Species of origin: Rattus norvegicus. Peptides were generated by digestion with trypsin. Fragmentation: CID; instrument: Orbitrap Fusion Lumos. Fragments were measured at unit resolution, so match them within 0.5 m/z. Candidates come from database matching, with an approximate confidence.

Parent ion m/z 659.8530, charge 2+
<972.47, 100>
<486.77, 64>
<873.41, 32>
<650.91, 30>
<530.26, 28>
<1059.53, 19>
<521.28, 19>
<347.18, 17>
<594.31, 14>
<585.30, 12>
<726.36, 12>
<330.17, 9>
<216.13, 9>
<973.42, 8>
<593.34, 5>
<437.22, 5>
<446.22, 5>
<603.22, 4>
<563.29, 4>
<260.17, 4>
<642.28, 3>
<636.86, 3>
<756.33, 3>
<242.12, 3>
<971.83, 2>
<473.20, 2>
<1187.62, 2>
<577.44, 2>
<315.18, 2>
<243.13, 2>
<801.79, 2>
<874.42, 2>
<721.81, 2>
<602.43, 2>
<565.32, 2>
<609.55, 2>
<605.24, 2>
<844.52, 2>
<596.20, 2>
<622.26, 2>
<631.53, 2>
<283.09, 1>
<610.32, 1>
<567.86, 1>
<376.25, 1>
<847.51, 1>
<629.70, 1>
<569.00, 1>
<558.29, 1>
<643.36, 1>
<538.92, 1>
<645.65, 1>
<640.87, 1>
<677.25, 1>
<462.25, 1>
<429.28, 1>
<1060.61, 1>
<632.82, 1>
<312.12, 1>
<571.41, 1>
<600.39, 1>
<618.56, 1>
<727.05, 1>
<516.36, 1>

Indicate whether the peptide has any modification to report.
Yes, a TMT 6/10/11-plex tag on the N-terminus.

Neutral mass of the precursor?
1317.691 Da [(m/z − 1.00728) × 2].

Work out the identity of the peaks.
260.17 y2 | 347.18 y3 | 446.22 y4 | 593.34 y5 | 756.33 y6 | 563.29 b2 | 726.36 b3 | 873.41 b4 | 972.47 b5 | 1059.53 b6 | 1187.62 b7 | 242.12 y2-H2O | 330.17 y3-NH3 | 650.91 parent-H2O²⁺ | 874.42 b4 M+1 | 973.42 b5 M+1 | 1060.61 b6 M+1

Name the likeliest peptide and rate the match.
{"[+229.1629]-FWYFVSQL": 0.99}

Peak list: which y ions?
y2, y3, y4, y5 and y6.

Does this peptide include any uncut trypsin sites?
Missed cleavages: none.